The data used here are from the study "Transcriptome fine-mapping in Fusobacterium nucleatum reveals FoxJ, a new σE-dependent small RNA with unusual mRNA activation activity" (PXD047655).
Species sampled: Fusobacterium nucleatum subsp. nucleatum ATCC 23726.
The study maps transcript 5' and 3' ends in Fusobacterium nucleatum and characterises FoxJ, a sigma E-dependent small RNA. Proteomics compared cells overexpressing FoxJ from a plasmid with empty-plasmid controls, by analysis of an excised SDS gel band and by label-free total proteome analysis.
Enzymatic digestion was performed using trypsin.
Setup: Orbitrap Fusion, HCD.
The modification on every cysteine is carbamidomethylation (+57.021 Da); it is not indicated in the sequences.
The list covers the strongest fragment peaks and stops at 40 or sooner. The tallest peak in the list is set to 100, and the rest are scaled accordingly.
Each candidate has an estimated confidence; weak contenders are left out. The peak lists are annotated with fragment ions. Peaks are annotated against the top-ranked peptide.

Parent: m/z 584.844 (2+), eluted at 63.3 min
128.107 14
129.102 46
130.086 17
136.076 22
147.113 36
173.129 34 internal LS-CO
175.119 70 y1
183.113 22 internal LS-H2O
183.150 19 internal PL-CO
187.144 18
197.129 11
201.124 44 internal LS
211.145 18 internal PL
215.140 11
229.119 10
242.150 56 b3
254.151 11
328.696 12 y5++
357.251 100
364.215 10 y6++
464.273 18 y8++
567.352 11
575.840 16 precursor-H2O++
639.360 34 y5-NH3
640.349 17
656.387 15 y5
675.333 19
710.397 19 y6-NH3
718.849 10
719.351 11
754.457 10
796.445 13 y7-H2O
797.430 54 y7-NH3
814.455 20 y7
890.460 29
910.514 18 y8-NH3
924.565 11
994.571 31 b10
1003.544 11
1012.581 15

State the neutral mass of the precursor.
1167.673 Da, i.e. (m/z − 1.00728) × 2.

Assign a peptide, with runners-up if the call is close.
AGLLSAPLRDR 0.99

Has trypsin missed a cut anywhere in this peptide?
1, namely after R9.